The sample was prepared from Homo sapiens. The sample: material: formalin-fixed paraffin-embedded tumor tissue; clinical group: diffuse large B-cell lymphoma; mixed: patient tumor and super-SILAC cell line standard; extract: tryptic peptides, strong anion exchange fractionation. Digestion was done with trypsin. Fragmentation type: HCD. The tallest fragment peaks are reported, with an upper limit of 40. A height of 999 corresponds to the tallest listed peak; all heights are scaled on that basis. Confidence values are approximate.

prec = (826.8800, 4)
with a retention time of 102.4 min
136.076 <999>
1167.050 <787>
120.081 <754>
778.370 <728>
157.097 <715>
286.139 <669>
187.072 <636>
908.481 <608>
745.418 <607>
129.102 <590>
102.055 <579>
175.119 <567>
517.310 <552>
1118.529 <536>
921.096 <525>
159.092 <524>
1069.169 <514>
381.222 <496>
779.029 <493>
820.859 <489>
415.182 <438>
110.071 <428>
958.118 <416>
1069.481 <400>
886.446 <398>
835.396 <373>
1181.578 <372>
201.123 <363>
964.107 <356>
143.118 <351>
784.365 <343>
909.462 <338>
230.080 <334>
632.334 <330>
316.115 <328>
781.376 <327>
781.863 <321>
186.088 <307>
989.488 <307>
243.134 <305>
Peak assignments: 175.119 = y1 | 517.310 = y4 | 632.334 = y5 | 745.418 = y6 | 908.481 = y7 | 1181.578 = y9 | 781.376 = y12++ | 886.446 = y14++ | 1118.529 = y18++ | 1167.050 = y19++ | 778.370 = y19+++ | 921.096 = y23+++ | 157.097 = b2 | 286.139 = b3 | 415.182 = b4 | 129.102 = a2 | 186.088 = int. QG | 187.072 = int. GE | 316.115 = int. GEE | 102.055 = imm. E | 110.071 = imm. H | 136.076 = imm. Y | 159.092 = imm. W
Assignment: VGEEQGQENPPDHDPIHDQSWYLDQTLR picked at isotope +1 [85%]; alternatively something else [15%]
Mods: none; Formula: C142H207N41O51; Calculated monoisotopic mass: 3302.4865 Da; Taxon: Homo sapiens; Order not shown by the fragments: V1-G2, G6-N9, P11-D14, P15-I16, H17-Q19, S20-W21, Q25-L27